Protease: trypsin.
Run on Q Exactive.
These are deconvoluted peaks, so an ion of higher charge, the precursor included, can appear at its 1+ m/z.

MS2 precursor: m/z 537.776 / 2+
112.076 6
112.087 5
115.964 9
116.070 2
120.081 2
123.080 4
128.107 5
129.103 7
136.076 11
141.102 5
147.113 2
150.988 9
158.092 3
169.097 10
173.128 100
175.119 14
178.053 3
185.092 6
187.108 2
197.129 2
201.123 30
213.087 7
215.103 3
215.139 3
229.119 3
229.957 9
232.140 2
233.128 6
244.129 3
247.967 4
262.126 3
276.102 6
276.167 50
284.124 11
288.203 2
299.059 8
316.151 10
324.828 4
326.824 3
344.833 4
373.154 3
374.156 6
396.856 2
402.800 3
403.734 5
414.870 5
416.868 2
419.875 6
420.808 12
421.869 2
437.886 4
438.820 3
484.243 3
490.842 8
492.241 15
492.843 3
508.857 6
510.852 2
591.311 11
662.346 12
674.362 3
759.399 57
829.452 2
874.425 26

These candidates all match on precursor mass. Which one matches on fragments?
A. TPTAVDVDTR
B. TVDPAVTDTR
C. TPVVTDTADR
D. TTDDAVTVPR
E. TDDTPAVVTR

Choose B, TVDPAVTDTR. Number of matched b and y ions: 2 for A, 10 for B, 1 for C, 1 for D and 2 for E.

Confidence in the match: 0.99
Fragment matches:
112.087 R-NH3 immonium
141.102 PA-CO internal
158.092 y1-NH3+
169.097 PA internal
173.128 a2+
175.119 y1+
185.092 DP-CO internal
187.108 VD-CO internal
201.123 b2+
213.087 DP internal
215.103 VD internal
276.167 y2+
284.124 DPA internal
316.151 b3+
484.243 b5+
492.241 y4+
591.311 y5+
662.346 y6+
759.399 y7+
874.425 y8+